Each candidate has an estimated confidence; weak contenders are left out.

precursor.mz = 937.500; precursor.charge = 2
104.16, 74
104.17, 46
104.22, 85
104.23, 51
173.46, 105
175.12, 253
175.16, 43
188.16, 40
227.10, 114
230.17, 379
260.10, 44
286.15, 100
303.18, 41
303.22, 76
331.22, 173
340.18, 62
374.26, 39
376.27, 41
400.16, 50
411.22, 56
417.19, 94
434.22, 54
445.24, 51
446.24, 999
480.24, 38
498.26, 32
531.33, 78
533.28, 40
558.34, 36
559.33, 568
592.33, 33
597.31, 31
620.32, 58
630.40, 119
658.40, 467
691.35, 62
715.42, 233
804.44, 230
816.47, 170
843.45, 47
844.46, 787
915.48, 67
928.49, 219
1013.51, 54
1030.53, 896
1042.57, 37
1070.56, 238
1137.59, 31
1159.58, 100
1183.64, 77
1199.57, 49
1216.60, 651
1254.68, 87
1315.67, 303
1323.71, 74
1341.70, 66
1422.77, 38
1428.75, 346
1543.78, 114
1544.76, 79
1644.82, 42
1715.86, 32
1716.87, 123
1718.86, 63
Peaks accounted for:
y1 +R: 175.12
y2 +Q: 303.18
y3 +M: 434.22
y4 +V: 533.28
y5 +S: 620.32
y6 +A: 691.35
y7 +L: 804.44
y9 +PE: 1030.53
y10 +E: 1159.58
y11 +G: 1216.60
y12 +V: 1315.67
y13 +L: 1428.75
y14 +D: 1543.78
b1 +[TMT6plex]-T: 331.22
b2 +D: 446.24
b3 +L: 559.33
b4 +V: 658.40
b5 +G: 715.42
b6 +E: 844.46
b8 +PE: 1070.56
b9 +L: 1183.64
b10 +A: 1254.68
b11 +S: 1341.70
y2-NH3: 286.15
y3-NH3: 417.19
y9-NH3: 1013.51
y11-NH3: 1199.57
b12-H2O: 1422.77
a1: 303.22
a3: 531.33
a4: 630.40
a6: 816.47
a8: 1042.57
parent-H2O++: 928.49
int EP: 227.10
int MQ: 260.10
int PEL: 340.18
int PELA: 411.22
int PELAS: 498.26
cleaved tag: 230.17
Proposed sequence: [TMT6plex]-TDLVGEPELASVMQR, 99%
Modified residues: a TMT 6/10/11-plex tag on the N-terminus; Molecular formula: C77[13C]4H137N20[15N]O27S; Calculated monoisotopic mass: 1872.9818 Da; Matched intensity: 87%; Backbone bonds with an ion: 13 of 14; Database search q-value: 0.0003

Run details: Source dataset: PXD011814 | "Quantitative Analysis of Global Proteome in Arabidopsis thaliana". Derived from Arabidopsis thaliana. Conditions of this sample: material: seedling. Digest: trypsin. Instrument: Q Exactive; fragmentation: HCD.